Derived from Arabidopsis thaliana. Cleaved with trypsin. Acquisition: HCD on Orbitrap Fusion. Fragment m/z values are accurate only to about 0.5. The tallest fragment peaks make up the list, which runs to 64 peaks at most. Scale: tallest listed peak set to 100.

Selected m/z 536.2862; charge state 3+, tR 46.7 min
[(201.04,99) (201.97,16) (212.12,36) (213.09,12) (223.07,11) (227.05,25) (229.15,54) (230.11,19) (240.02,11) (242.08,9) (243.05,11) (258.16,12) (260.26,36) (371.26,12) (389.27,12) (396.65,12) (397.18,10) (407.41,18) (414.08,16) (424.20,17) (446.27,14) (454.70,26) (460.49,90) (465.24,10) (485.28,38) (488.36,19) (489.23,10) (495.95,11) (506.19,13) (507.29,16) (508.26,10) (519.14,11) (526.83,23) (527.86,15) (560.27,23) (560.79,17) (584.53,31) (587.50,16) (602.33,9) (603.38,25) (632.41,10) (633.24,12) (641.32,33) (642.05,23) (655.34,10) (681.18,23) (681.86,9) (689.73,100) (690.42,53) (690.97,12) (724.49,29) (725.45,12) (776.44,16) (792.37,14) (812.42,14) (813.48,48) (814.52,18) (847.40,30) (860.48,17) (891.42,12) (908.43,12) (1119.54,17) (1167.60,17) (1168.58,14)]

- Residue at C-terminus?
  Lysine, symbol K.

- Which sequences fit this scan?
  VEPNSDLQHVVEIK, 0.99

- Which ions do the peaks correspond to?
  260.26 y(2); 389.27 y(3); 488.36 y(4); 587.50 y(5); 724.49 y(6); 1167.60 y(10); 584.53 y(10)(2+); 641.32 y(11)(2+); 689.73 y(12)(2+); 460.49 y(12)(3+); 229.15 b(2); 1119.54 b(10); 560.27 b(10)(2+); 371.26 y(3)-H2O; 201.04 a(2); 725.45 y(6) M+1; 1168.58 y(10) M+1

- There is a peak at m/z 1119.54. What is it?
  The ion b(10) accounts for m/z 1119.54: the first 10 residues (VEPNSDLQHV), charge 1+.